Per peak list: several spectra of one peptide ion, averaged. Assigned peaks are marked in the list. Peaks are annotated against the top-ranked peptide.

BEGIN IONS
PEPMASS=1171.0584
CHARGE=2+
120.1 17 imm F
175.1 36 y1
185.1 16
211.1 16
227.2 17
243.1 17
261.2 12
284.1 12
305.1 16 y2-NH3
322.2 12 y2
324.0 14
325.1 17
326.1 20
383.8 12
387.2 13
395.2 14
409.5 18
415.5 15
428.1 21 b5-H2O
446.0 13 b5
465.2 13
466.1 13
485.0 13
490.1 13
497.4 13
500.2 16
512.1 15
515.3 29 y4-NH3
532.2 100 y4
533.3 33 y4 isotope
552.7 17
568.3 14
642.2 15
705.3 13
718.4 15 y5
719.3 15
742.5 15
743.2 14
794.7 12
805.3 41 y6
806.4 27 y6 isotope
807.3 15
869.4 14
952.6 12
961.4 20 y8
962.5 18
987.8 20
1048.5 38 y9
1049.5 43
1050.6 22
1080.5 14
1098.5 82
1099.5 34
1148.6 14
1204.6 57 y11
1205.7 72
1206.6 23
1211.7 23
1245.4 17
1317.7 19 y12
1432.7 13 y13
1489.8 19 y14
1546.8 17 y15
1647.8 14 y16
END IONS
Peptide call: GSADDFTTGGN[Deamidated]IGVSGVSWPIFR (confidence 0.99)
PTMs: deamidation on N11 | Share of listed intensity explained: 40% | Order not shown by the fragments: G1-D5, F6-T7, G13-V14, G16-V17, P20-I21

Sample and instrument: Biological source: Zea mays. Spectra were acquired by HCD fragmentation. Expect fragment mass errors of up to 0.5 m/z.